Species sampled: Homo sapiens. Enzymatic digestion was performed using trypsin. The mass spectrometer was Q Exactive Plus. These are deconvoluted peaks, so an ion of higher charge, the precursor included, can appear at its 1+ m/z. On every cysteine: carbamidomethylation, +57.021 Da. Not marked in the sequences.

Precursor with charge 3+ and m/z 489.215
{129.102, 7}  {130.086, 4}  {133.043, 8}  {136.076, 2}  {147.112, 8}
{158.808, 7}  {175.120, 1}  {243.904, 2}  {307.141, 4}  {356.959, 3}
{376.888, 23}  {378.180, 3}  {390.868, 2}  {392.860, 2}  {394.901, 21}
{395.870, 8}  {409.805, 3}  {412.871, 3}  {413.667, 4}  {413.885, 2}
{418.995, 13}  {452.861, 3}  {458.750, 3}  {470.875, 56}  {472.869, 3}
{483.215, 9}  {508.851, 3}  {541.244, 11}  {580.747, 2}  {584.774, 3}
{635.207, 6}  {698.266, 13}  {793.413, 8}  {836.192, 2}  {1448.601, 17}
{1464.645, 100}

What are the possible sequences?
CHREDQVYACK (confidence 99%)

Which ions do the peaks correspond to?
y1-H2O = 129.102, y1-NH3 = 130.086, a1 = 133.043, Y immonium = 136.076, y1 = 147.112, y2 = 307.141, y3 = 378.180, b6++ = 413.667, parent-H2O+++ = 483.215, y4 = 541.244, y9++ = 584.774, b5 = 698.266

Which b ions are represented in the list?
b5 and b6.

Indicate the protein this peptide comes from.
Ras association domain-containing protein 3 (RASSF3, Q86WH2), residues 147 to 157.